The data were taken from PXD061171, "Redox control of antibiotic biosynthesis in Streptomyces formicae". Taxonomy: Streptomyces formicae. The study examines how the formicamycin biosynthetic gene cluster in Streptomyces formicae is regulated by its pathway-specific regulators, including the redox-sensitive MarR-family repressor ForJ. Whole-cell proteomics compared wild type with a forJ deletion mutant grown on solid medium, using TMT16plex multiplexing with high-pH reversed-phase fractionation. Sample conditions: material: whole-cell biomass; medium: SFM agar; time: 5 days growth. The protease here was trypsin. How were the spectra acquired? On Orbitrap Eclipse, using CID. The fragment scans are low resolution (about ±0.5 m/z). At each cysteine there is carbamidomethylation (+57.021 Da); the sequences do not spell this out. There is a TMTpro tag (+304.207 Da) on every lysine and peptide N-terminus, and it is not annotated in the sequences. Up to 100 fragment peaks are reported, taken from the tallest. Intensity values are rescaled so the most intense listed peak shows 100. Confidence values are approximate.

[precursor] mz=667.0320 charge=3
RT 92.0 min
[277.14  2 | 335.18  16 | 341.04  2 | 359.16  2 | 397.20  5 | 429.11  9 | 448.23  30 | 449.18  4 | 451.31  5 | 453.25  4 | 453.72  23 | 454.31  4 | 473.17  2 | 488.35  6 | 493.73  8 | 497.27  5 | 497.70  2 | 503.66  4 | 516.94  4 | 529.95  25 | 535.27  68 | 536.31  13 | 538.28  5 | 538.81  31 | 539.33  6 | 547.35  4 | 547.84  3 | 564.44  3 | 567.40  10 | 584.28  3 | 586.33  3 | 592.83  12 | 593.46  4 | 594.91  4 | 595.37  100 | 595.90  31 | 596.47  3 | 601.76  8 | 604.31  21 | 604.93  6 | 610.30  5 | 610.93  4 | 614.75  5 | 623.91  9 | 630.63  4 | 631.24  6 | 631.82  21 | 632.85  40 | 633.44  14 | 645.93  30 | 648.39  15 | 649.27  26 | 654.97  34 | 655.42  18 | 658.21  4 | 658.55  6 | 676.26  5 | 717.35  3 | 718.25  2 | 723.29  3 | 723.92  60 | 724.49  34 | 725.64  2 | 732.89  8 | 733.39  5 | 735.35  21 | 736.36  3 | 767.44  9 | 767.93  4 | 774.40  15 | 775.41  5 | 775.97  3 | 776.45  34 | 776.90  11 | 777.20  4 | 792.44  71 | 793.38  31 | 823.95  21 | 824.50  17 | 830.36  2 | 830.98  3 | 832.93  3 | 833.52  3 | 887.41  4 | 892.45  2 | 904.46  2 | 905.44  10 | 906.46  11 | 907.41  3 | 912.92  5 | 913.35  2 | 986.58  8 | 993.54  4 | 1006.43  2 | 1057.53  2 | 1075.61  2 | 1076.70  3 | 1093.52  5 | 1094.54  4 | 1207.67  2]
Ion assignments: y2 = 335.18, y3 = 448.23, y4 = 535.27, y5 = 648.39, y6 = 735.35, y7 = 792.44, y8 = 905.44, y8^2 = 453.25, y10 = 1093.52, y10^2 = 547.35, b7 = 906.46, b8 = 993.54, b8^2 = 497.27, b10 = 1207.67, b11^2 = 632.85, b14^2 = 776.45, b15^2 = 832.93, y6-H2O = 717.35, y7-H2O = 774.40, b11-H2O^2 = 623.91, b14-H2O^2 = 767.44, b15-H2O^2 = 823.95, a2 = 451.31, b10^2 or y11^2 = 604.31, b13^2 or y14^2 = 732.89, y3 M+1 = 449.18, y6 M+1 = 736.36, b7 M+1 = 907.41
Potential peptides:
1) SSGSGLLSTLGSLSLCR (0.75)
2) SSGSGLLSTIGSLSLCR (0.25)